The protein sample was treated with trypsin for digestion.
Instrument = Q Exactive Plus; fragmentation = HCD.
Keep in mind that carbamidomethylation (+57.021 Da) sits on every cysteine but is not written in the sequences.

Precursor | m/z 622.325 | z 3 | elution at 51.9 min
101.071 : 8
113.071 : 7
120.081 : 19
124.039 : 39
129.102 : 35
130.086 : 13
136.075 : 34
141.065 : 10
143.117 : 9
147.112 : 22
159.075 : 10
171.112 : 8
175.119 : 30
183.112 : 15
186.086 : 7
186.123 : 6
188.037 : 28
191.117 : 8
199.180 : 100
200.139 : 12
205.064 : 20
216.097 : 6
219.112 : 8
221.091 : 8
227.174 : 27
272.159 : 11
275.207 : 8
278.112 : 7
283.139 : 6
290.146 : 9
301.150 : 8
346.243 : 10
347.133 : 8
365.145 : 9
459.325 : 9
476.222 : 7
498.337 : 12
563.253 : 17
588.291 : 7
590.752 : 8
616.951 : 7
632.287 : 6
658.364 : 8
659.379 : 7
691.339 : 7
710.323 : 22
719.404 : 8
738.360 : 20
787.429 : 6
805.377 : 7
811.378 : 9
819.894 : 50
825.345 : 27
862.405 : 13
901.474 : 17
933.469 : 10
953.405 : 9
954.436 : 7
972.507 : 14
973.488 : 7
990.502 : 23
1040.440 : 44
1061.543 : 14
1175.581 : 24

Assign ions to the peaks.
147.112	y1 +K
275.207	y2 +K
346.243	y3 +A
459.325	y4 +L
933.469	y8
990.502	y9 +G
1061.543	y10 +A
1175.581	y11 +N
588.291	y11++
738.360	y15++
819.894	y16++ +Y
227.174	b2 +II
129.102	y1-H2O
130.086	y1-NH3
811.378	y16-NH3++
199.180	a2
186.086	int NA
200.139	int AK
221.091	int YG
278.112	int YGG
283.139	int SVN-H2O
301.150	int SVN
365.145	int YGGS
136.075	imm Y

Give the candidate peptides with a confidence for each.
IIYGGSVNAGNCAELAKK
Confidence: 99%
Alternative assignments: none found

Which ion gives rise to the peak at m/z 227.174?
At m/z 227.174: b2, corresponding to the first 2 residues (II), charge 1+.